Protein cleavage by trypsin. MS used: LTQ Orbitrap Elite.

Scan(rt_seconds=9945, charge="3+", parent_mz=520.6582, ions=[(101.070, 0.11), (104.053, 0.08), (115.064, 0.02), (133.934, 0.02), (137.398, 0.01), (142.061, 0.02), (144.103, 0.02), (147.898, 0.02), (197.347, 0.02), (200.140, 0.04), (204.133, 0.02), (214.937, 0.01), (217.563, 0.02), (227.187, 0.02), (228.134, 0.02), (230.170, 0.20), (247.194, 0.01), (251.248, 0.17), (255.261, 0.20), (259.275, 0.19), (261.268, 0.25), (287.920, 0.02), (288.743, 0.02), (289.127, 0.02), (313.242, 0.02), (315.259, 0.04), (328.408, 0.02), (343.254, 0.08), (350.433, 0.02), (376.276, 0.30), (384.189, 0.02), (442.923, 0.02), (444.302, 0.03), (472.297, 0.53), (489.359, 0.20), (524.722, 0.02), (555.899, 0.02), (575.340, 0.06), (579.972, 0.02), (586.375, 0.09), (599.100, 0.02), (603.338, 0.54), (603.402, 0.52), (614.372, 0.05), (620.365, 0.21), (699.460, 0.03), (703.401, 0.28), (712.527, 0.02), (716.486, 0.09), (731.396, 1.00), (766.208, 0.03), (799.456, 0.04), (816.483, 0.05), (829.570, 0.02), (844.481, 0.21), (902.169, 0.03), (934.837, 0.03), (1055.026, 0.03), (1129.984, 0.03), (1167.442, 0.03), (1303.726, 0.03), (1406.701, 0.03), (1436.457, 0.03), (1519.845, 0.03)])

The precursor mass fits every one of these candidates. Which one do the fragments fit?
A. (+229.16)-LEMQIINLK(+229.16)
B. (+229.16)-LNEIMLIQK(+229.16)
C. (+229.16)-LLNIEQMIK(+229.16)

Which one? A, (+229.16)-LEMQIINLK(+229.16).

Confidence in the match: high
What each peak is: imm. Q = 101.07 | imm. M = 104.05 | int IN-28 = 200.14 | int IN = 228.13 | cleaved tag = 230.17 | a1 = 315.26 | b1 = 343.25 | y1 = 376.28 | a2 = 444.30 | b2 = 472.30 | y2 = 489.36 | a3 = 575.34 | y3-17 = 586.38 | b3 = 603.34 | y3 = 603.40 | y4-17 = 699.46 | a4 = 703.40 | y4 = 716.49 | b4 = 731.40 | a5 = 816.48 | y5 = 829.57 | b5 = 844.48